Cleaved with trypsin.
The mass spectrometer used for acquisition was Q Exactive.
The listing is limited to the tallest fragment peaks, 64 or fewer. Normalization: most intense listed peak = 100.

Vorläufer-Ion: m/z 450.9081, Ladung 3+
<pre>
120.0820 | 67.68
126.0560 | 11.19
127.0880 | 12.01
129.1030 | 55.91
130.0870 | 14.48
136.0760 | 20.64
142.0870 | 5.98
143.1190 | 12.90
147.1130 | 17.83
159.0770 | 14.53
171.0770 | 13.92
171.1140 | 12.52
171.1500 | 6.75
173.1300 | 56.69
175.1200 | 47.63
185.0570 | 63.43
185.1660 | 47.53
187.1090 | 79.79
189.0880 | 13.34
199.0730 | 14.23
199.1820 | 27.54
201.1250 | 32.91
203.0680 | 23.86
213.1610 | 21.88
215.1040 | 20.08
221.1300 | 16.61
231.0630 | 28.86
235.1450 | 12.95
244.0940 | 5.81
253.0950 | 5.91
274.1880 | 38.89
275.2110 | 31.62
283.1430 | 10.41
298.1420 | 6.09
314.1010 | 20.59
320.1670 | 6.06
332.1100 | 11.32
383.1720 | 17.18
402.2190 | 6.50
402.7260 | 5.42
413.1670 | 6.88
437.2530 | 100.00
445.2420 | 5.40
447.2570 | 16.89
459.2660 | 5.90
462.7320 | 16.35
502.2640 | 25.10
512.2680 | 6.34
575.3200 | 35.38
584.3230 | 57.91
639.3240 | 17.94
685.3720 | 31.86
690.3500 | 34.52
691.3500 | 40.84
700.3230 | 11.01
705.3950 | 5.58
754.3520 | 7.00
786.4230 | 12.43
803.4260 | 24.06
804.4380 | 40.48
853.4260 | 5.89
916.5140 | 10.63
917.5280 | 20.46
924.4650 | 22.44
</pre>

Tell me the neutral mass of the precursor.
By the relation M = (m/z − 1.00728) × 3, M is 1349.702 Da.

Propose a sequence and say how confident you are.
DVIVAVDHGPNSK, near certain, 99%

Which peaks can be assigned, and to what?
{"y(1)": 147.11, "y(4)": 445.24, "y(5)": 502.26, "y(6)": 639.32, "y(6)(2+)": 320.17, "y(7)": 754.35, "y(8)": 853.43, "y(9)": 924.47, "y(9)(2+)": 462.73, "y(10)(2+)": 512.27, "b(2)": 215.10, "y(1)-18": 129.10, "y(1)-17": 130.09, "a(2)": 187.11}

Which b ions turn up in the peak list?
b2.